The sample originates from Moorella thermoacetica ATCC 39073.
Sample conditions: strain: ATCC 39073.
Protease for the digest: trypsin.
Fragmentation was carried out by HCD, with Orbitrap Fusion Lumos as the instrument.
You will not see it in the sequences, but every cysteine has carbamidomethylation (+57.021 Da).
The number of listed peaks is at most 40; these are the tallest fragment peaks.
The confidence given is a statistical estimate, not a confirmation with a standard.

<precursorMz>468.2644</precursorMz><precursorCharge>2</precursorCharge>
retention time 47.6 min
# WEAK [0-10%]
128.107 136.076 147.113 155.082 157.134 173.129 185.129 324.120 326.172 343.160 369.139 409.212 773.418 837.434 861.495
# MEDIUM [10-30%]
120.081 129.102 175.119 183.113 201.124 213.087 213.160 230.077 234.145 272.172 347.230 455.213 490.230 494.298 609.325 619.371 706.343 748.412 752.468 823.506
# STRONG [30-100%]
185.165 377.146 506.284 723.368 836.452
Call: VINDFLSK
Match probability: 0.99
Competing matches: none
Mass error: +2.0 ppm
Share of listed intensity explained: 63%
Bond coverage: 7 of 7
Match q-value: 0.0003
Order not fixed by the main ion series: none
Peaks accounted for:
120.081  imm F
129.102  y1-H2O
147.113  y1
185.165  a2
213.160  b2
230.077  int(ND)
234.145  y2
343.160  int(IND)
347.230  y3
377.146  int(NDF)
490.230  int(INDF)
494.298  y4
609.325  y5
706.343  y6-NH3
723.368  y6
836.452  y7
Probably mixed in: VTEPDLEIPHPR, 3+, precursor 468.25. Ions: y1 175.119, b2 201.124, y2 272.172, y4 506.284, y5 619.371, y6 748.412, y7 861.495